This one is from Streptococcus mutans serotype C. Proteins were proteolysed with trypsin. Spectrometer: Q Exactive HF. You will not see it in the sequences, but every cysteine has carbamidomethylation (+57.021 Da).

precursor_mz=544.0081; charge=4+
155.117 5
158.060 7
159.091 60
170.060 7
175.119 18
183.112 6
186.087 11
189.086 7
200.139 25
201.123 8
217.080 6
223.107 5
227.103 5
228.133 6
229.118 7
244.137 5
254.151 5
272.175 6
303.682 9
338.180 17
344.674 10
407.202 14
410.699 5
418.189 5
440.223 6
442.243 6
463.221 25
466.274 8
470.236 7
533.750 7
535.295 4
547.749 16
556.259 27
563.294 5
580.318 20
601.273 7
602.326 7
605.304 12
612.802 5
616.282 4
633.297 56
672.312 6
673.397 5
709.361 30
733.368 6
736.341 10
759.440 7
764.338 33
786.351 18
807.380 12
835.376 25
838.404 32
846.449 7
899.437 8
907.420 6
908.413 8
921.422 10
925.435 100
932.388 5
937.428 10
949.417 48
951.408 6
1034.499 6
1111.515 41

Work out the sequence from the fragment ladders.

With m/z 544.0081 and charge 4+, the precursor has a neutral mass of 2172.003 Da.

y series from the C-terminal end, starting value H2O + H+ (19.018):
y1 175.119: +156.101 = R
y2 338.180: +163.061 = Y
y3 466.274: +128.094 = K
y4 580.318: +114.044 = N
y5 709.361: +129.043 = E
y6 838.404: +129.043 = E
y7 925.435: +87.031 = S
y8 1111.515: +186.080 = W
Gap from the last y ion to MH+: 1061.50 = a gap of unknown composition

b fragments, read from the N-terminus, starting with one proton (1.007):
b 407.202: +406.195 = a gap of unknown composition
b 633.297: +226.095 = possibly E + P
b 764.338: +131.041 = M
b 835.376: +71.038 = A
b 949.417: +114.041 = N

Joining the ladders at b 949.417 and y 1111.515: 113.09 = L/I

That gives <gap 406.195><gap 226.095>MANLWSEENKYR; these steps do not settle the rest. L is written for L/I.

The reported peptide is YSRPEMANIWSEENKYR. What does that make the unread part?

YSR accounts for the 406.195 gap (calc. 406.196).
PE accounts for the 226.095 gap (calc. 226.095).
Peptide mass: 2172.006 Da (calculated).

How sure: very strong, 99%
Ion assignments: {"159.091": "imm(W)", "175.119": "y1", "186.087": "int AN", "189.086": "int SE-CO", "200.139": "int NI-CO", "217.080": "int SE", "223.107": "a2", "227.103": "int PE", "228.133": "int NI", "338.180": "y2", "407.202": "b3", "410.699": "y6-H2O++", "418.189": "b7++", "463.221": "y7++", "466.274": "y3", "470.236": "int SRPE", "547.749": "y8-NH3++", "556.259": "y8++", "563.294": "y4-NH3", "580.318": "y4", "605.304": "a5", "612.802": "y9++", "633.297": "b5", "709.361": "y5", "736.341": "a6", "764.338": "b6", "807.380": "a7", "835.376": "b7", "838.404": "y6", "907.420": "y7-H2O", "908.413": "y7-NH3", "921.422": "a8", "925.435": "y7", "932.388": "b8-NH3", "949.417": "b8", "1111.515": "y8"}